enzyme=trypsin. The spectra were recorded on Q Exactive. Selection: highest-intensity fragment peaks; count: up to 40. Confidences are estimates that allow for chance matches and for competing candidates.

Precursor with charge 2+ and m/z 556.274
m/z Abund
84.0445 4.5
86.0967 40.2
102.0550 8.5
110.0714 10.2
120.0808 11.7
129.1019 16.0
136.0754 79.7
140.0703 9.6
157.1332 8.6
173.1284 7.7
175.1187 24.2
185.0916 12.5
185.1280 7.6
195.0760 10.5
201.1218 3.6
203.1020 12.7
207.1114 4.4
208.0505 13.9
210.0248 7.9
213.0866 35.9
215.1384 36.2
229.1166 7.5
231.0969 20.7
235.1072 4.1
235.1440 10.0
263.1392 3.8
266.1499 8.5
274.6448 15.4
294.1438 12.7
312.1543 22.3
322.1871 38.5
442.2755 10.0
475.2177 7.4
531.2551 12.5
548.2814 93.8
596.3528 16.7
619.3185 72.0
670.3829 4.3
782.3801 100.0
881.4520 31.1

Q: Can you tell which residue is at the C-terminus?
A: Arginine, R.

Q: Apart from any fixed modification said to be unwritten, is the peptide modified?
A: No modification to report.

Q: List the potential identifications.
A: {"ETVYAPEFR": "99%"}

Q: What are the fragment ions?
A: 84.0445 (imm E-H2O) | 102.0550 (a1) | 120.0808 (imm F) | 136.0754 (imm Y) | 173.1284 (int. TV-CO) | 175.1187 (y1) | 201.1218 (int. TV) | 203.1020 (a2) | 207.1114 (int. YA-CO) | 213.0866 (b2-H2O) | 231.0969 (b2) | 235.1072 (int. YA) | 235.1440 (int. VY-CO) | 263.1392 (int. VY) | 274.6448 (y4^2) | 312.1543 (b3-H2O) | 322.1871 (y2) | 475.2177 (b4-H2O) | 531.2551 (y4-NH3) | 548.2814 (y4) | 619.3185 (y5) | 782.3801 (y6) | 881.4520 (y7)